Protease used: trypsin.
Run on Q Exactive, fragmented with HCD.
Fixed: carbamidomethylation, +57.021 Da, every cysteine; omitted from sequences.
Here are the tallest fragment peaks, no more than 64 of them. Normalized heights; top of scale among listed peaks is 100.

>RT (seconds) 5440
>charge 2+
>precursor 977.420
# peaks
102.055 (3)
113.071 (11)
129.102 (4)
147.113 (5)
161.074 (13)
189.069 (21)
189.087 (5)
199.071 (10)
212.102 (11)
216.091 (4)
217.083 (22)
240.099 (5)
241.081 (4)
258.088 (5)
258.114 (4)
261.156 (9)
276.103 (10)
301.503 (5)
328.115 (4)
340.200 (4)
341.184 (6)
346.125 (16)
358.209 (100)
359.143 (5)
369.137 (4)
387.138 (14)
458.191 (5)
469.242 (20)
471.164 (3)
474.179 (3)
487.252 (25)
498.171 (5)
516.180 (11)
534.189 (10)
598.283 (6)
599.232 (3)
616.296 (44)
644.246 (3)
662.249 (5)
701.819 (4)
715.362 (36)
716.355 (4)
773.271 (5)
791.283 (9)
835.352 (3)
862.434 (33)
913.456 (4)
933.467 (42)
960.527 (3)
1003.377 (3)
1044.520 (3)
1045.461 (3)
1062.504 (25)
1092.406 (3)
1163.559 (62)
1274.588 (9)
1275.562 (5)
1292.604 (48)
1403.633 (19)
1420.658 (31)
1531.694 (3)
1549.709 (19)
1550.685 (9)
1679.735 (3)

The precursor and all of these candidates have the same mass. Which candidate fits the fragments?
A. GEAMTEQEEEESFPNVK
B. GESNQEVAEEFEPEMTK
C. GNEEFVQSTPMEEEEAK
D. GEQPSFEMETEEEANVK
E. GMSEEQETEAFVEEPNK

E. b and y ions that find a matching peak: 1 for A, 1 for B, 1 for C, 1 for D and 19 for E.

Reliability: high, 99%
Fragment ions:
Imm-E 102.055
y(1)-H2O 129.102
y(1) 147.113
a(2) 161.074
b(2) 189.069
internal SE-CO 189.087
internal SE-H2O 199.071
internal PN 212.102
internal SE 217.083
b(3)-H2O 258.088
y(2) 261.156
b(3) 276.103
internal SEE-H2O 328.115
y(3)-H2O 340.200
y(3)-NH3 341.184
internal SEE 346.125
y(3) 358.209
b(4)-H2O 387.138
y(4)-H2O 469.242
y(4) 487.252
b(5)-H2O 516.180
b(5) 534.189
y(5)-H2O 598.283
y(5) 616.296
b(6)-H2O 644.246
b(6) 662.249
y(12)-H2O++ 701.819
y(6) 715.362
b(7)-H2O 773.271
b(7) 791.283
y(7) 862.434
y(8) 933.467
b(9)-H2O 1003.377
y(9) 1062.504
b(10) 1092.406
y(10) 1163.559
y(11)-H2O 1274.588
y(11)-NH3 1275.562
y(11) 1292.604
y(12)-NH3 1403.633
y(12) 1420.658
y(13)-H2O 1531.694
y(13) 1549.709